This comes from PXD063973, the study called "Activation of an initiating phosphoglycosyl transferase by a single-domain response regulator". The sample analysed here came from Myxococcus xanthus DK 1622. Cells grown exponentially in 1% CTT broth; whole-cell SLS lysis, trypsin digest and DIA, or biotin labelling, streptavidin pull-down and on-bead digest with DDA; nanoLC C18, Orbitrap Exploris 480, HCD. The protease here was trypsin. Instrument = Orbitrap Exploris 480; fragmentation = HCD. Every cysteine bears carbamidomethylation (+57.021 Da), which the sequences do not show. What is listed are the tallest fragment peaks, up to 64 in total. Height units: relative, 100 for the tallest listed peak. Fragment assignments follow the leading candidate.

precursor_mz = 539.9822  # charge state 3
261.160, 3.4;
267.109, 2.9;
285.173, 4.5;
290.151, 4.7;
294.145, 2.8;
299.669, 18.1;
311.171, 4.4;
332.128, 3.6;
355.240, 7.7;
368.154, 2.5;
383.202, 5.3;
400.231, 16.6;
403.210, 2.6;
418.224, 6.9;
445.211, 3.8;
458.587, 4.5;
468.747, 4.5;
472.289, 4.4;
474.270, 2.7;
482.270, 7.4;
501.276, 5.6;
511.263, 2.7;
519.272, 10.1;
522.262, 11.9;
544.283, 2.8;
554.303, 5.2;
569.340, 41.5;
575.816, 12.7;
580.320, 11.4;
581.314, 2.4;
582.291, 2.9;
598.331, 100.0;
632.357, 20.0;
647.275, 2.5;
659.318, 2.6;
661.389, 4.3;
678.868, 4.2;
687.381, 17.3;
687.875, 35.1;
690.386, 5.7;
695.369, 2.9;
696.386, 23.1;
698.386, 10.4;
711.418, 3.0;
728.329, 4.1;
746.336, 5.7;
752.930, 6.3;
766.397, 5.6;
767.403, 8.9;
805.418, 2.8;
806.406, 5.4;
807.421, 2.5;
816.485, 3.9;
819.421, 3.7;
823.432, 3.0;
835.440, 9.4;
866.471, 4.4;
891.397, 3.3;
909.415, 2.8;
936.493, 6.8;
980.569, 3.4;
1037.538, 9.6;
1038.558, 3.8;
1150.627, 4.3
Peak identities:
ion	m/z
y5	569.34
y12-NH3^2+	687.88
y12^2+	696.39
y11^2+	632.36
y12-H2O^2+	687.38
y10^2+	575.82
y6	698.39
y9^2+	519.27
y9	1037.54
y7	835.44
b3	355.24
y7^2+	418.22
y8	936.49
y13^2+	752.93
y8^2+	468.75
y5^2+	285.17
y4	472.29
y10	1150.63
int(HE)	267.11
int(THE)	368.15
Interpretation: LIQLLTTHEPPLSR
Confidence: 99%
Chemical formula: C73H124N20O21 | Precursor error: -0.1 ppm | Matched intensity: 43% | Bonds covered: 10 of 13 | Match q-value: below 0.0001 | Protein: Alcohol dehydrogenase, iron-containing (MXAN_5629, Q1D0Q5) | Position in protein: 115-128 | Taxon: Myxococcus xanthus | Measured neutral mass: 1616.925 Da | Residues whose order the peaks leave open: P11-R14
Probable co-eluting peptide: LMEAVDSYIPTPQR/3 at m/z 540.61, with y3 400.23, b4 445.21, y4 501.28, b5 544.28, y5 598.33, y6 711.42, b7 746.34